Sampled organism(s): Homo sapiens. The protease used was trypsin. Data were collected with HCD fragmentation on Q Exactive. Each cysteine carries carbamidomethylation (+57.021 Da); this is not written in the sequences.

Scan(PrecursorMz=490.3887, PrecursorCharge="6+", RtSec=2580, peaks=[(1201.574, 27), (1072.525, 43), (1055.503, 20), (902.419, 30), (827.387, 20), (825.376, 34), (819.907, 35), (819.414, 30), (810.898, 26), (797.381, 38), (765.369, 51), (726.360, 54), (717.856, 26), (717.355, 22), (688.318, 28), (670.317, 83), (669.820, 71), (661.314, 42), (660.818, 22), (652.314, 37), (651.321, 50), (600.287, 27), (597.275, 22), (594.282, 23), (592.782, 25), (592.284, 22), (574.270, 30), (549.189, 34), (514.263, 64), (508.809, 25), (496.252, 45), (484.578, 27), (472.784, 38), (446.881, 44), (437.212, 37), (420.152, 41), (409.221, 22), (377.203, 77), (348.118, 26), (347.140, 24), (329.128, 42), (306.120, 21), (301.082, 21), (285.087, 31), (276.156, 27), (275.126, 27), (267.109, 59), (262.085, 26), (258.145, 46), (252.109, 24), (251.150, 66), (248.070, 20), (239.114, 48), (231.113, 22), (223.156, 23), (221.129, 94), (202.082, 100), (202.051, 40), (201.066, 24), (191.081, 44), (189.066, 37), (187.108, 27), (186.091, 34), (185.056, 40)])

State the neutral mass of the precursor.
2936.289 Da, calculated as (m/z − 1.00728) × 6.

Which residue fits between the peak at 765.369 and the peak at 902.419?
Gap of 137.050 observed, consistent with residue mass 137.059 for histidine (H).

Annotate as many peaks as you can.
y2 +EK = 276.156, y3 +T = 377.203, y4 +H = 514.263, y5 +H = 651.321, y6 +N = 765.369, y7 +H = 902.419, y9 +GL = 1072.525, y10 +E = 1201.574, y11++ +H = 669.820, y11+++ = 446.881, y12++ +L = 726.360, y12+++ = 484.578, y14++ +SV = 819.414, b2 +SN = 202.082, b3 +W[Dioxidation] = 420.152, b4 +E = 549.189, y2-H2O = 258.145, y4-H2O = 496.252, y9-NH3 = 1055.503, y10-H2O++ = 592.284, y10-NH3++ = 592.782, y11-H2O++ = 660.818, y12-H2O++ = 717.355, y12-NH3++ = 717.856, y14-NH3++ = 810.898, b2-NH3 = 185.056, int. SV = 187.108, int. LH-CO = 223.156, int. HT = 239.114, int. CS = 248.070, int. LH = 251.150, int. HN = 252.109, int. TC = 262.085, int. HE = 267.109, int. HH = 275.126, int. CSV-H2O = 329.128, int. CSV = 347.140, int. W[Dioxidation]E = 348.118, int. LHEG = 437.212, y11++ isotope = 670.317

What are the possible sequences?
SNW[Dioxidation]EAGNTFTCSVLHEGLHNHHTEK (high, 90%)

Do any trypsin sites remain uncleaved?
Zero.

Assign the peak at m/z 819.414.
m/z 819.414 is labelled y14++, which refers to the last 14 residues (SVLHEGLHNHHTEK), charge 2+.